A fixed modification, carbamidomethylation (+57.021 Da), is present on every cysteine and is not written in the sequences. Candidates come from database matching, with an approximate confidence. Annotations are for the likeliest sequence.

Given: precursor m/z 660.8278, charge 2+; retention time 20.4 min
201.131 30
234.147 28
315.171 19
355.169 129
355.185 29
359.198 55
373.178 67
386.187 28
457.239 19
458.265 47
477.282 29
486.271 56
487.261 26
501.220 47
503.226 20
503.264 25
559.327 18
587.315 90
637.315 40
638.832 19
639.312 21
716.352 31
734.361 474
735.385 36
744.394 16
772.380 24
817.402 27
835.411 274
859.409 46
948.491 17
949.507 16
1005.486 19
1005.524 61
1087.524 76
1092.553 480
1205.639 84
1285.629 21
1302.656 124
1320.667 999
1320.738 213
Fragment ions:
| m/z | ion |
|---|---|
| 1320.667 | precursor |
| 1092.553 | y10 |
| 734.361 | y6 |
| 835.411 | y7 |
| 355.169 | b4-H2O |
| 587.315 | b6 |
| 1205.639 | y11 |
| 1087.524 | b10 |
| 373.178 | b4 |
| 1005.524 | y9 |
| 359.198 | int. SGLT |
| 501.220 | int. PCKD |
| 637.315 | y5 |
| 716.352 | y6-H2O |
| 234.147 | y2 |
| 817.402 | y7-H2O |
| 503.264 | y9++ |
| 948.491 | y8 |
Suggested sequence: DISGLTPCKDSK
Est. probability: 99%
PTMs: only the fixed ones | Chemical formula: C54H93N15O21S | Monoisotopic mass: 1319.6391 Da | Precursor mass error: +1.5 ppm | Explained intensity: 77% | Backbone bonds with an ion: 8 of 11 | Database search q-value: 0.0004 | Neutral mass: 1319.641 Da | Order not fixed by the main ion series: C8-D10, S11-K12

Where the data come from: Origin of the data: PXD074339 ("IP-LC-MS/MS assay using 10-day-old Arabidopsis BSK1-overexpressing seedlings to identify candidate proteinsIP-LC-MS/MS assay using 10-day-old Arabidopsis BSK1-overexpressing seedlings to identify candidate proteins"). Sample organism: Arabidopsis thaliana. Enzyme used for proteolysis: trypsin. Instrument: timsTOF Pro; fragmentation: CID.